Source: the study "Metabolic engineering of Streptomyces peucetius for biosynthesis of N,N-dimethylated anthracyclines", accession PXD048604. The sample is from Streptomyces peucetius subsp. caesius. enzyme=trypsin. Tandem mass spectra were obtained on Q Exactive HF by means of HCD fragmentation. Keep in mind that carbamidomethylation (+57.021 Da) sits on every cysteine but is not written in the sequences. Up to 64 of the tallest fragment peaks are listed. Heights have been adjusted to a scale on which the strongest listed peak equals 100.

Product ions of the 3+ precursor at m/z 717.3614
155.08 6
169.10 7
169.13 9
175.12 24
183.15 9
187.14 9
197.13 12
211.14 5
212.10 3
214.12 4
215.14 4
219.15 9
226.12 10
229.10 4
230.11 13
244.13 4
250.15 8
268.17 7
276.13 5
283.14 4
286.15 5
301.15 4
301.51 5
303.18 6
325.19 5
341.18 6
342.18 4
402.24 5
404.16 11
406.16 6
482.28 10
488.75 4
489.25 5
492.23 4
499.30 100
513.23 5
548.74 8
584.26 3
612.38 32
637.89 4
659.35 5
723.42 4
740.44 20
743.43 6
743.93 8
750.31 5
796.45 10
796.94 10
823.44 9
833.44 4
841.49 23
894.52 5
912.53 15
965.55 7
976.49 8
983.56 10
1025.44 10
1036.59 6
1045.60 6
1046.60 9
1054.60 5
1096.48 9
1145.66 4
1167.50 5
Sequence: VGMGFEEFQAAAATQIPVQR
Probability correct: 0.99
Mods: none
Chemical formula: C95H148N26O29S
Theoretical neutral mass: 2149.0626 Da
Intensity explained: 70%
Cleavages seen: 13 of 19
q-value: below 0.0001
Precursor neutral mass: 2149.062 Da
Fragment matches:
- 169.13: internal PV-CO
- 175.12: y1
- 183.15: internal IP-CO
- 197.13: internal PV
- 211.14: internal IP
- 212.10: internal TQ-H2O
- 214.12: internal AAA
- 226.12: internal AAT-H2O
- 230.11: internal TQ
- 244.13: internal AAT
- 250.15: y4++
- 276.13: internal FQ
- 283.14: internal ATQ-H2O
- 286.15: y2-NH3
- 301.15: internal ATQ
- 303.18: y2
- 325.19: internal PVQ
- 402.24: y3
- 406.16: internal FEE
- 482.28: y4-NH3
- 492.23: b5
- 499.30: y4
- 612.38: y5
- 723.42: y6-NH3
- 740.44: y6
- 750.31: b7
- 841.49: y7
- 894.52: y8-H2O
- 912.53: y8
- 965.55: y9-H2O
- 983.56: y9
- 1025.44: b9
- 1036.59: y10-H2O
- 1054.60: y10
- 1096.48: b10
- 1167.50: b11